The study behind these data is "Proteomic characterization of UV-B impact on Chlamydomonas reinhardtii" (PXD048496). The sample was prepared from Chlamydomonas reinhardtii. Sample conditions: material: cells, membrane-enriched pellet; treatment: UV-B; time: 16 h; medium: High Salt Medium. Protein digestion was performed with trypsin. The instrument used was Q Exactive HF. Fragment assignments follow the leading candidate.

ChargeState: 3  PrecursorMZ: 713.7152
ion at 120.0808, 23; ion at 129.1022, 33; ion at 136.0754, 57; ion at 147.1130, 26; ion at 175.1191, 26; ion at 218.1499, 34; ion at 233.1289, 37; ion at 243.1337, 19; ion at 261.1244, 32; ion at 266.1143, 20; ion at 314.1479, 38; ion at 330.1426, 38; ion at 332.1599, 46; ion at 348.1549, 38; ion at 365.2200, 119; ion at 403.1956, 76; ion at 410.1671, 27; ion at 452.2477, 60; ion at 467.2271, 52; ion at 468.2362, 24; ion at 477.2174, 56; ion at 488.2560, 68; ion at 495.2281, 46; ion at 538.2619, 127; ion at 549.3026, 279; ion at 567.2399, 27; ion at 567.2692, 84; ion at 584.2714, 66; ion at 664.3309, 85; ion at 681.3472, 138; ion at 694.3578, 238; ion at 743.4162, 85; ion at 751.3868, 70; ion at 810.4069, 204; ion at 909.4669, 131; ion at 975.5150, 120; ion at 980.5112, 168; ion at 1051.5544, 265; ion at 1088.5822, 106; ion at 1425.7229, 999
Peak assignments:
175.1191 → y1+ +R
810.4069 → y7+
909.4669 → y8+ +V
980.5112 → y9+ +A
1051.5544 → y10+ +A
975.5150 → b9+
488.2560 → b9++
1088.5822 → b10+ +L
330.1426 → internal SQN
120.0808 → Imm-F
Suggested sequence: LLHSQNPANLAAVSNFTVSR - probable
Modified residues: none
Chemical formula: C93H151N29O29
Calculated monoisotopic mass: 2138.1232 Da
Cleavages seen: 6 of 19
Protein match: Peptidase S59 domain-containing protein (CHLRE_02g086887v5, A0A2K3E0Z7)
Position in protein: 898-917
Organism: Chlamydomonas reinhardtii